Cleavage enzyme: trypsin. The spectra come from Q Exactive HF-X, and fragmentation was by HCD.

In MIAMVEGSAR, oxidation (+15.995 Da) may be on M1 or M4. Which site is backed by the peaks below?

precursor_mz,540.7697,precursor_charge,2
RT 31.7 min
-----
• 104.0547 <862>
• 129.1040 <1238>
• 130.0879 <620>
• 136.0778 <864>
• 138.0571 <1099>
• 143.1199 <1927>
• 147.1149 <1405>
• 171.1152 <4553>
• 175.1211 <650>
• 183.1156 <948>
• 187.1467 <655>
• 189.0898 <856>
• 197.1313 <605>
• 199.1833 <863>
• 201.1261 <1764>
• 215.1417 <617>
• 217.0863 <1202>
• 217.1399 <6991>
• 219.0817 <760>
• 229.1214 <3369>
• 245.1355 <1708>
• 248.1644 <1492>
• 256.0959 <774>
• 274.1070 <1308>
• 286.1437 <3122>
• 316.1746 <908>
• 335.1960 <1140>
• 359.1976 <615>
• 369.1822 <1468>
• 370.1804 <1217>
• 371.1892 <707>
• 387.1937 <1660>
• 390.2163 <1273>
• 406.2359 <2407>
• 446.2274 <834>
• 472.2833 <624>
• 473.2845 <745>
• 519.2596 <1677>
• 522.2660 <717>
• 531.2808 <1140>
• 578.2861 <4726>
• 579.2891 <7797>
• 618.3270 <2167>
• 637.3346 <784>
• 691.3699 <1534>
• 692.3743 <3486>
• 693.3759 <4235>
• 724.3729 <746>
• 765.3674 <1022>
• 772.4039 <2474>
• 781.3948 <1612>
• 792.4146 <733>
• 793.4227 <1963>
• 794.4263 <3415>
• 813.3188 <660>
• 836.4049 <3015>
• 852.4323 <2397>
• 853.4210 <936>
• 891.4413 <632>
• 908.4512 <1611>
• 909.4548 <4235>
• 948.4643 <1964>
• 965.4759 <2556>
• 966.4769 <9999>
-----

Answer: M4 (MIAM[Oxidation]VEGSAR). With the modification on M4 there is a fit to b2 at 245.1355, y7 at 765.3674 and y8 at 836.4049; with it on M1 there is not.

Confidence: 99%
Assignments:
175.12 y1 +R
390.22 y4 +GSA
519.26 y5 +E
618.33 y6 +V
765.37 y7 +M[Oxidation]
836.40 y8 +A
245.14 b2 +MI
316.17 b3 +A
772.40 y8-CH4SO
217.14 a2
104.05 immonium M